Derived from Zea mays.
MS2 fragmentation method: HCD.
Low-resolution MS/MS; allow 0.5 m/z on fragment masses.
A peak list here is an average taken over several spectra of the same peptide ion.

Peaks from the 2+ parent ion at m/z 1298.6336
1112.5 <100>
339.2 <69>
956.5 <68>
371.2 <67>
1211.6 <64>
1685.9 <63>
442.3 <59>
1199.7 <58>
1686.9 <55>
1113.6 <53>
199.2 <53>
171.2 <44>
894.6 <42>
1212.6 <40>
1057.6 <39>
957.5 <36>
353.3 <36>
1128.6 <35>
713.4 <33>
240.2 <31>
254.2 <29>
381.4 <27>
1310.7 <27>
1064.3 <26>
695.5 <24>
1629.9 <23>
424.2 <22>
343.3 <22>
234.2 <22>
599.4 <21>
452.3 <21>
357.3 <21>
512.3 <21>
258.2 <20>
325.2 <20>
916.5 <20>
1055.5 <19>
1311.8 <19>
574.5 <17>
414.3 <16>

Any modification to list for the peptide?
The answer is no.

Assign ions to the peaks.
1112.5 -> y10; 956.5 -> y8; 1211.6 -> y11; 1685.9 -> y15; 1199.7 -> y23++; 1686.9 -> y15 13C; 1113.6 -> y10 13C; 199.2 -> b2; 171.2 -> a2; 1212.6 -> y11 13C; 957.5 -> y8 13C; 713.4 -> y6; 381.4 -> b4-H2O; 1310.7 -> y12; 1064.3 -> y20++; 234.2 -> y2; 599.4 -> y5; 452.3 -> b5-H2O; 512.3 -> y4; 1055.5 -> y9; 1311.8 -> y12 13C

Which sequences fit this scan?
VVISAPSADAPMFVVGVNENSYDSK - 99%

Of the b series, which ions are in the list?
b2.

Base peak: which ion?
That peak, m/z 1112.5, is y10: the last 10 residues (GVNENSYDSK), charge 1+.